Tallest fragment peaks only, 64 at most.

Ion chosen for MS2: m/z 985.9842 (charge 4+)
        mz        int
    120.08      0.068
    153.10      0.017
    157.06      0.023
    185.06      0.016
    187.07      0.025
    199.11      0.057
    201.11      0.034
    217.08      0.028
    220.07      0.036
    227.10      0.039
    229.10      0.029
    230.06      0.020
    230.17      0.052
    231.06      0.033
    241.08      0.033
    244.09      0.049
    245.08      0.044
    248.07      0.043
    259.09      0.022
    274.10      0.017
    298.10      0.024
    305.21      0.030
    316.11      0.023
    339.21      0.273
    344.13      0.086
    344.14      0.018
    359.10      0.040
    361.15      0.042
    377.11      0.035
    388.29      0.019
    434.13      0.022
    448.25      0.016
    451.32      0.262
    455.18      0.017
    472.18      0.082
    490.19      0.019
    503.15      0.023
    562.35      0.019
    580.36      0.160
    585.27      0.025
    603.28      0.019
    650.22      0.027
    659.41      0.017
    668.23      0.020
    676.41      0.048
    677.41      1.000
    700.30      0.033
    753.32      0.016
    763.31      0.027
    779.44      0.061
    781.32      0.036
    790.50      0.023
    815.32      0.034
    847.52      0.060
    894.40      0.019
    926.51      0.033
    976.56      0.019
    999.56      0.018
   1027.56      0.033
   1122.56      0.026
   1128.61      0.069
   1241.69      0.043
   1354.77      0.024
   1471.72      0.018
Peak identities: y3 677.41; y3²⁺ 339.21; y1 451.32; y2 580.36; int(PMD) 344.13; int(PMDQ) 472.18; imm(F) 120.08; y5 847.52; int(EP-CO) 199.11; int(DQ) 244.09; int(DE) 245.08; b2 248.07; b3-H2O 359.10; int(EP) 227.10; a2 220.07; b7 781.32; b3 377.11; int(PM-CO) 201.11; int(DD) 231.06; int(PMDQLD) 700.30; int(EE-H2O) 241.08; whole tag 305.21; int(PM) 229.10; int(SE) 217.08; b6-H2O 650.22; b7-H2O 763.31; int(PMDQL) 585.27; int(EG) 187.07; int(EEG-H2O) 298.10; int(EEG) 316.11; b5-H2O 503.15; y4 790.50; int(EE) 259.09; b4 434.13; b2-H2O 230.06; b6 668.23; y6 976.56; b8 894.40; y2-H2O 562.35; int(LDD) 344.14; int(SEG) 274.10; y3-H2O 659.41; a7 753.32
First choice: C(+57.02)SEGSFLLTTFPRPVTVEPMDQLDDEEGLPEK(+304.21)
Confidence: 90%
Mass error: -0.1 ppm
Intensity explained: 82%
Backbone bonds with an ion: 12 of 31
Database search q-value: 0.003
Taxon: Homo sapiens
Observed mass: 3939.908 Da

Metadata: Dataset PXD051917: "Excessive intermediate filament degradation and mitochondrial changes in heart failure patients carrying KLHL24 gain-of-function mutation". The sample was prepared from Homo sapiens. enzyme=trypsin. How were the spectra acquired? On Orbitrap Exploris 480, using HCD.